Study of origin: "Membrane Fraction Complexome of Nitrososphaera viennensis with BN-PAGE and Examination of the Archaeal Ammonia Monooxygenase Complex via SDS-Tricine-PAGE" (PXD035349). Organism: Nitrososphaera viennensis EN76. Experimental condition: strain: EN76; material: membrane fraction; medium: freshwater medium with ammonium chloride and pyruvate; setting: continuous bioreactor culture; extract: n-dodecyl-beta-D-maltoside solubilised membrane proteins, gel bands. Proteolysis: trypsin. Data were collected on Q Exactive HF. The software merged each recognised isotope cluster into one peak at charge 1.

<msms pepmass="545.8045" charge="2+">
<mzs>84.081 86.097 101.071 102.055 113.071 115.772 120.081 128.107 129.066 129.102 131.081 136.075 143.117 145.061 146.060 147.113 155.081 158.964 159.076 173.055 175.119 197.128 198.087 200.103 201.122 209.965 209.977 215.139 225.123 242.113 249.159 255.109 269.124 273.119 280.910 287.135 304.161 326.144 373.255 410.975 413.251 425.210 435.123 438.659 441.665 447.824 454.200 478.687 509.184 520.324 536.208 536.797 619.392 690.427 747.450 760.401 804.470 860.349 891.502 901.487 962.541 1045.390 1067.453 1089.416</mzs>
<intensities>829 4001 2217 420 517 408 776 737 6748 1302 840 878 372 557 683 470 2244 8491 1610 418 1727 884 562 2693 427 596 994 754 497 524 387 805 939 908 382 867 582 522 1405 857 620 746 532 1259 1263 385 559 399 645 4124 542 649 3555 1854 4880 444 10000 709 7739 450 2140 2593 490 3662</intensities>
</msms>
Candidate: GAASGGAVFVVR - 0.99
PTMs: none
Molecular formula: C48H79N15O14
Calculated mass: 1089.5931 Da
Precursor mass error: +1.2 ppm
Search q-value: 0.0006
Observed mass: 1089.594 Da
Order not fixed by the main ion series: G1-A2
Peak identities:
ion	m/z
a2	101.071
imm. F	120.081
b2	129.066
int(AS-CO)	131.081
int(SG)	145.061
int(AS)	159.076
y1	175.119
b3	200.103
b4-H2O	269.124
int(ASGG)	273.119
b4	287.135
b5-H2O	326.144
y3	373.255
b7-H2O	454.200
y4	520.324
precursor-H2O++	536.797
y5	619.392
y6	690.427
y7	747.450
y8	804.470
y9	891.502
y10	962.541